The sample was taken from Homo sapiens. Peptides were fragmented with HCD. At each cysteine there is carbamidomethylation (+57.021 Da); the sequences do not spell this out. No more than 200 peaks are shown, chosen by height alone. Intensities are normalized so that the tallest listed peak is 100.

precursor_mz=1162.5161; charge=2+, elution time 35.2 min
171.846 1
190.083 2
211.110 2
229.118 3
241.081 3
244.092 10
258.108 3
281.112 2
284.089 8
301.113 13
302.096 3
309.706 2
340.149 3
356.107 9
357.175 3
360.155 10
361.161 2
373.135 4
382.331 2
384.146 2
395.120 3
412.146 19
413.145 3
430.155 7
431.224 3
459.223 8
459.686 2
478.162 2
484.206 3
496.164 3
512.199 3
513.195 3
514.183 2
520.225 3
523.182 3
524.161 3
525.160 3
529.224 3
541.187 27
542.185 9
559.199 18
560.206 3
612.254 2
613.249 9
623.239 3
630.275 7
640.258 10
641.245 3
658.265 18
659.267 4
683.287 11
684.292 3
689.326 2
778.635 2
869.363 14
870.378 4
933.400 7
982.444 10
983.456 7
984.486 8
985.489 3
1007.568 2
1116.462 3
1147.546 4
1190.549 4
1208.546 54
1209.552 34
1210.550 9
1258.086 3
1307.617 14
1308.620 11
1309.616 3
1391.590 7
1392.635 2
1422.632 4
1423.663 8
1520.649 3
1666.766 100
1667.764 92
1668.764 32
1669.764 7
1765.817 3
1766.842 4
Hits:
#1 EGN[+0.9840]QEVPFDVPELWYEDEK | 70%
#2 EGNQ[+0.9840]EVPFDVPELWYEDEK | 25%
Source protein: Leucine-rich PPR motif-containing protein, mitochondrial (LRPPRC, P42704)
Position in protein: 1002-1020
Observed mass: 2323.018 Da
Peak annotations for the first candidate:
  229.118 EV internal
  244.092 N[+0.9840]Q internal
  258.108 QE internal
  284.089 b3-H2O
  301.113 GN[+0.9840]Q internal
  302.096 b3
  357.175 QEV internal
  360.155 PFD internal
  361.161 PFD internal 13C
  373.135 N[+0.9840]QE internal
  412.146 b4-H2O
  413.145 b4-H2O 13C
  430.155 b4
  459.223 VPFD internal
  520.225 y4
  541.187 b5-H2O
  559.199 b5
  560.206 b5 13C
  630.275 a6
  640.258 b6-H2O
  641.245 b6-NH3
  658.265 b6
  659.267 b6 13C
  683.287 y5
  684.292 y5 13C
  689.326 PELWY internal
  869.363 y6
  982.444 y7
  983.456 y7 13C
  1116.462 b10
  1190.549 y9-H2O
  1208.546 y9
  1209.552 y9 13C
  1210.550 y9 13C2
  1307.617 y10
  1308.620 y10 13C
  1309.616 y10 13C2
  1422.632 y11
  1666.766 y13
  1667.764 y13 13C
  1668.764 y13 13C2
  1669.764 y13 13C3
  1765.817 y14